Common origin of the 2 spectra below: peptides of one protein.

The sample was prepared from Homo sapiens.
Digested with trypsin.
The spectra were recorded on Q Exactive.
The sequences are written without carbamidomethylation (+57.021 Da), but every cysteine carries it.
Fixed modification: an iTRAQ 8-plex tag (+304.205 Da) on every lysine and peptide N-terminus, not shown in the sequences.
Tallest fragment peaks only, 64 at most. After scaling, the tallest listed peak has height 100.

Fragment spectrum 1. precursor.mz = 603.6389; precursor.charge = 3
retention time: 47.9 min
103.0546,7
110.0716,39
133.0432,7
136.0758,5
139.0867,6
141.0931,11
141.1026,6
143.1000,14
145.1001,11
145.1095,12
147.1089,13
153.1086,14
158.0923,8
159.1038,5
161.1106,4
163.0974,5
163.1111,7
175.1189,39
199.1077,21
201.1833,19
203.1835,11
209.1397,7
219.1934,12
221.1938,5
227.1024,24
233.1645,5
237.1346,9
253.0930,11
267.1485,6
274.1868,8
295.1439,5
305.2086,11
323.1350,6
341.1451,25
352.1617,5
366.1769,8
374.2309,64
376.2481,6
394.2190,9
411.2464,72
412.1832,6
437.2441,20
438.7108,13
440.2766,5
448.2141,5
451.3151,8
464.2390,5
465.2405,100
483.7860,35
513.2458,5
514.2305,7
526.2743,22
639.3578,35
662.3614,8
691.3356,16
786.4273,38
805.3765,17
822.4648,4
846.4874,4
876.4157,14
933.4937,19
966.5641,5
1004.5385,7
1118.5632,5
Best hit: CPENAFFLDHVR [99%]
Ion assignments:
mz,ion
110.0716,imm(H)
133.0432,imm(C(cam))
158.0923,y1-NH3
175.1189,y1
199.1077,internal PE-CO
209.1397,internal HV-CO
227.1024,internal PE
237.1346,internal HV
253.0930,internal DH
267.1485,internal FF-CO
274.1868,y2
295.1439,internal FF
323.1350,internal PEN-H2O
341.1451,internal PEN
352.1617,internal DHV
366.1769,internal LDH
394.2190,y3-NH3
411.2464,y3
412.1832,internal PENA
437.2441,a1
465.2405,b1
513.2458,internal FLDH
526.2743,y4
639.3578,y5
691.3356,b3
786.4273,y6
805.3765,b4
876.4157,b5
933.4937,y7
1004.5385,y8
1118.5632,y9

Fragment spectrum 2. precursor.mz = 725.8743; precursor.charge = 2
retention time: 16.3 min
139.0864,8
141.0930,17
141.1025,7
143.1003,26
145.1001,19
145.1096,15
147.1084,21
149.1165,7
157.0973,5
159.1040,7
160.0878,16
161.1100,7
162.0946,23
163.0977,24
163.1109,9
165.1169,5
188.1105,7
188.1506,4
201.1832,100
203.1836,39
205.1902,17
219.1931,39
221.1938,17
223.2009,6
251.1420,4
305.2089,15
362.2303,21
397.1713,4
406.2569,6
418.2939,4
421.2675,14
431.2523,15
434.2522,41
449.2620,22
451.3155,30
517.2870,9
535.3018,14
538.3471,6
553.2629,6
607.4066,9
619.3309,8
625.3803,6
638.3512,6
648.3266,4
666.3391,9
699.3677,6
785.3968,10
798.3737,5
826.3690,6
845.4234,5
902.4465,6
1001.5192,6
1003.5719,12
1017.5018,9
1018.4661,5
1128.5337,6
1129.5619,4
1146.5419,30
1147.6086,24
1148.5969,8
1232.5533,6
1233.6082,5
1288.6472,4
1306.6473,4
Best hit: ETMCSSK [99%]
Ion assignments:
mz,ion
305.2089,cleaved tag
406.2569,a1
434.2522,b1
451.3155,y1
517.2870,b2-H2O
535.3018,b2
538.3471,y2
625.3803,y3
638.3512,a3
648.3266,b3-H2O
666.3391,b3
798.3737,a4
826.3690,b4
1017.5018,y6

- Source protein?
  Unconventional myosin-Ic (MYO1C, O00159).

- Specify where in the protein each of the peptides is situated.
  ETMCSSK (572-578), CPENAFFLDHVR (802-813).

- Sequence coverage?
  Sequence coverage is 2% (19 of 1063 residues).